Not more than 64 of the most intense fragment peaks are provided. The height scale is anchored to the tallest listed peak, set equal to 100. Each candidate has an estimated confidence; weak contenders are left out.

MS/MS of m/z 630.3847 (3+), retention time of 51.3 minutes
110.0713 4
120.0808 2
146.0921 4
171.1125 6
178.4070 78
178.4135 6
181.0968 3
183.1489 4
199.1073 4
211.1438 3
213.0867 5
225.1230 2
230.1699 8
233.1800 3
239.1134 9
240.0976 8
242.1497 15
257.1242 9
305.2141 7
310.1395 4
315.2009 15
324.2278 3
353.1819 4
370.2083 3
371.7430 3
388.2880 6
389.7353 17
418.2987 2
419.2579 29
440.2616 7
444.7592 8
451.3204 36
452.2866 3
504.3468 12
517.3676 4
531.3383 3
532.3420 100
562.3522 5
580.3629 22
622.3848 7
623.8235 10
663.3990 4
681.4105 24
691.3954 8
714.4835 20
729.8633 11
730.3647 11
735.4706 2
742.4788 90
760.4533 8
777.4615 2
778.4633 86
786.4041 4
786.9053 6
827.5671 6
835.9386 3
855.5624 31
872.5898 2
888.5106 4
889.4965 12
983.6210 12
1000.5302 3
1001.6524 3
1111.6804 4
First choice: (+304.21)-NLPILQQPTEK(+304.21)
Probability correct: 99%
Modified residues: a TMTpro tag on the N-terminus and a TMTpro tag on K11
Error: +2.3 ppm
Matched intensity: 70%
Bonds covered: 9 of 10
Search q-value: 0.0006
Source protein: Perilipin-3 (PLIN3, O60664)
Protein positions: 106-116
Species: Homo sapiens
Measured neutral mass: 1888.132 Da
Fragment assignments: int. PT-28 = 171.11; int. PT-18 = 181.10; int. LP-28 = 183.15; int. PT = 199.11; int. LP = 211.14; int. LQ = 242.15; int. QQ = 257.12; tag ion = 305.21; int. LPI = 324.23; int. LQQ = 370.21; y4^2 = 389.74; b1 = 419.26; y5-18^2 = 444.76; y1 = 451.32; int. PILQ = 452.29; a2 = 504.35; b2 = 532.34; y2-18 = 562.35; y2 = 580.36; y3-18 = 663.40; y3 = 681.41; a4 = 714.48; b4 = 742.48; y4-18 = 760.45; y4 = 778.46; a5 = 827.57; b5 = 855.56; y5-18 = 888.51; y5-17 = 889.50; b6 = 983.62; b7 = 1111.68

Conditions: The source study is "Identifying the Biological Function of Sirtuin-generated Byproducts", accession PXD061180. This sample is of Homo sapiens origin. Recorded for this sample: strain: HCT116; material: cell lysate; extract: soluble fraction after 48-58 °C heat gradient; multiplexed treatments: water control, O-acetyl-ADP-ribose, ADP-ribose, nicotinamide, NAD, AMP (1 mM each). The protease used was trypsin. The instrument was Orbitrap Fusion Lumos, and the fragmentation method was HCD.